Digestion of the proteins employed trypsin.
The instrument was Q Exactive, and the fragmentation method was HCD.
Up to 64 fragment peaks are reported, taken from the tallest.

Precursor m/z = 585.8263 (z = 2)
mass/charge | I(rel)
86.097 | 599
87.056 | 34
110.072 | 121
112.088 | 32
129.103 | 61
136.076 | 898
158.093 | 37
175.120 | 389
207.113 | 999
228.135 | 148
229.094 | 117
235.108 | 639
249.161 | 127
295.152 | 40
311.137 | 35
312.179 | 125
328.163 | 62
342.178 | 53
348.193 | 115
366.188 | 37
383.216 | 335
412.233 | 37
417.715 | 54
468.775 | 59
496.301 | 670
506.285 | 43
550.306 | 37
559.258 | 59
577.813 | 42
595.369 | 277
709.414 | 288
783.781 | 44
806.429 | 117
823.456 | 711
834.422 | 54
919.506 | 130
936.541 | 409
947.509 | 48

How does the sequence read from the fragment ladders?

The 2+ precursor at m/z 585.8263 corresponds to a neutral mass of 1169.638 Da.

Reading from the C-terminal end, the y series starts at water plus a proton (19.018):
y1 175.120: +156.102 = R
y2 312.179: +137.059 = H
y3 383.216: +71.037 = A
y4 496.301: +113.085 = L/I
y5 595.369: +99.068 = V
y6 709.414: +114.045 = N
y7 823.456: +114.042 = N
y8 936.541: +113.085 = L/I
Gap from the last y ion to MH+: 234.10 = perhaps A + Y, or F + S, or H + P (order unknown)

b series, N-terminal end first, starting from the mass of a proton (1.007):
b2 235.108: +234.101 = perhaps A + Y, or F + S, or H + P (order unknown)
b3 348.193: +113.085 = L/I

So far the sequence reads [gap 234.101]LNNVLAHR, with masses in place of the unread parts. I and L are not distinguished.

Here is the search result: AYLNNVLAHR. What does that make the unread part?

- AY: calculated 234.100, observed 234.101
Its calculated mass is 1169.631 Da, and the precursor gives 1169.638.

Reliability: 0.99
Matched peaks:
y(1)	175.120
y(2)	312.179
y(3)	383.216
y(4)	496.301
y(5)	595.369
y(6)	709.414
y(7)	823.456
y(7)(2+)	412.233
y(8)	936.541
y(8)(2+)	468.775
y(9)(2+)	550.306
b(2)	235.108
b(3)	348.193
y(1)-17	158.093
y(2)-17	295.152
y(3)-17	366.188
y(7)-17	806.429
y(8)-17	919.506
b(5)-17	559.258
a(2)	207.113
LN internal	228.135
NN internal	229.094
NNV internal	328.163
LNN internal	342.178
L/I immonium	86.097
N immonium	87.056
H immonium	110.072
R-17 immonium	112.088
Y immonium	136.076